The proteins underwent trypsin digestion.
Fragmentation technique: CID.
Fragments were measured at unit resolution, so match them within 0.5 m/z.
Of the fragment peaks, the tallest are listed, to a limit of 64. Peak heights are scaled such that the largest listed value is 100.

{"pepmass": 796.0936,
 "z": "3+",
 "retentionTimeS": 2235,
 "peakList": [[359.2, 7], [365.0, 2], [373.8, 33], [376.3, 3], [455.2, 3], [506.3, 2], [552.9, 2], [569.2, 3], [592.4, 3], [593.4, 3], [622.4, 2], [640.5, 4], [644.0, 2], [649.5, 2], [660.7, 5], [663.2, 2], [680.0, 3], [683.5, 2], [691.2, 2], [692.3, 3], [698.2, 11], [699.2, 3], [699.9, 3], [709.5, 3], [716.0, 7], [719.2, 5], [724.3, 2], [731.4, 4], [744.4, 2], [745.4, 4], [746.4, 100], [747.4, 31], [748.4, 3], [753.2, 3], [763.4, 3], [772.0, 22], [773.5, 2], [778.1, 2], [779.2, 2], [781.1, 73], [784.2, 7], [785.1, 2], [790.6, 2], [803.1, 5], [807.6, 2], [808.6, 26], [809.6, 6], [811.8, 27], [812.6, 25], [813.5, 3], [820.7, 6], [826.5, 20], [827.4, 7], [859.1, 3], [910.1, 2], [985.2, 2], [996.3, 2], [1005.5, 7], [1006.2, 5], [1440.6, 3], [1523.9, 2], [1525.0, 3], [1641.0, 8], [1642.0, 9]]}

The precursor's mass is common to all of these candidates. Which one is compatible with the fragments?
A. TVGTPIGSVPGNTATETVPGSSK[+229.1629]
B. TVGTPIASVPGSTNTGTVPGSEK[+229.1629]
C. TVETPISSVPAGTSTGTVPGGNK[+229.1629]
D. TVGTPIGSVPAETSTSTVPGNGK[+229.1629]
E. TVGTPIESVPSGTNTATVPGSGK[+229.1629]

TVGTPIASVPGSTNTGTVPGSEK[+229.1629], candidate B. b and y ion matches: 5 for A, 14 for B, 1 for C, 4 for D and 6 for E.

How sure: firm, 99%
Labelled peaks:
| m/z | ion |
|---|---|
| 359.2 | b4+ |
| 373.8 | y5++ |
| 376.3 | y1+ |
| 552.9 | y9++ |
| 569.2 | b6+ |
| 592.4 | y3+ |
| 622.4 | b7-H2O+ |
| 640.5 | b7+ |
| 649.5 | y4+ |
| 683.5 | b15-H2O++ |
| 692.3 | b15++ |
| 709.5 | b8-H2O+ |
| 746.4 | y5+ |
| 747.4 | y5+ isotope |
| 781.1 | y14++ |
| 808.6 | b9-H2O+ |
| 809.6 | b9-H2O+ isotope |
| 811.8 | b18-H2O++ |
| 826.5 | b9+ |
| 827.4 | b9+ isotope |
| 1440.6 | b16+ |